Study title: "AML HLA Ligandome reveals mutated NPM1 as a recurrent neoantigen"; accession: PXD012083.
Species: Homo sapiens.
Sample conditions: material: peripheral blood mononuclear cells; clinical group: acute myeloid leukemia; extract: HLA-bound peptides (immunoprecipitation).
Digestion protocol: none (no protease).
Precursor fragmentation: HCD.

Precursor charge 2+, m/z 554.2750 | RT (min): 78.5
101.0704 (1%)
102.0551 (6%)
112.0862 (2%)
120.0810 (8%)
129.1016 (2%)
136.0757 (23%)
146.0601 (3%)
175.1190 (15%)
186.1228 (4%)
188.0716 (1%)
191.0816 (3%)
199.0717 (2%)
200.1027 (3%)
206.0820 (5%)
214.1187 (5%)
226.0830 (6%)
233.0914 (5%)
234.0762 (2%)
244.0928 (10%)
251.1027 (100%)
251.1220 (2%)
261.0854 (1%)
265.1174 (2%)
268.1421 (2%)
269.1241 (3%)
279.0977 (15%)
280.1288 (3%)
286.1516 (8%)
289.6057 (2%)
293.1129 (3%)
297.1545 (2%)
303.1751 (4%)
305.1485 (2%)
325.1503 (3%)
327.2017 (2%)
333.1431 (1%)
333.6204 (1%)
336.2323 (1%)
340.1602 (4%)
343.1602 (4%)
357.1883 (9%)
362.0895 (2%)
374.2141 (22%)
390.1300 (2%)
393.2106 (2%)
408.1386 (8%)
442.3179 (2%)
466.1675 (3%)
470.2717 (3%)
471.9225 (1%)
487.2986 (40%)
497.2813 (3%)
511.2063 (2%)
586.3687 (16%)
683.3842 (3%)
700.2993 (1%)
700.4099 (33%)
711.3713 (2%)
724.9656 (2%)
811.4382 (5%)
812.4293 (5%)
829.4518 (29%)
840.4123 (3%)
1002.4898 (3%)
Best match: DYENVIAQR
Estimated probability: 99%
Molecular formula: C47H74N14O17
Error: -0.2 ppm
Bonds covered: 7 of 8
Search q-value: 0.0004
Source protein: Dedicator of cytokinesis protein 11 (DOCK11, Q5JSL3)
Residues: 44-52
Protein's organism: Homo sapiens
Observed mass: 1106.535 Da
Residues whose order the peaks leave open: D1-Y2
Fragment assignments: [(101.0704, "Imm-Q"), (102.0551, "Imm-E"), (112.0862, "Imm-R-NH3"), (136.0757, "Imm-Y"), (175.1190, "y1"), (186.1228, "NV-CO internal"), (200.1027, "AQ internal"), (214.1187, "NV internal"), (226.0830, "EN-H2O internal"), (244.0928, "EN internal"), (251.1027, "a2"), (261.0854, "b2-H2O"), (265.1174, "YE-CO internal"), (279.0977, "b2"), (286.1516, "y2-NH3"), (293.1129, "YE internal"), (303.1751, "y2"), (325.1503, "ENV-H2O internal"), (327.2017, "NVI internal"), (343.1602, "ENV internal"), (357.1883, "y3-NH3"), (374.2141, "y3"), (390.1300, "b3-H2O"), (408.1386, "b3"), (470.2717, "y4-NH3"), (487.2986, "y4"), (586.3687, "y5"), (683.3842, "y6-NH3"), (700.4099, "y6"), (811.4382, "y7-H2O"), (812.4293, "y7-NH3"), (829.4518, "y7")]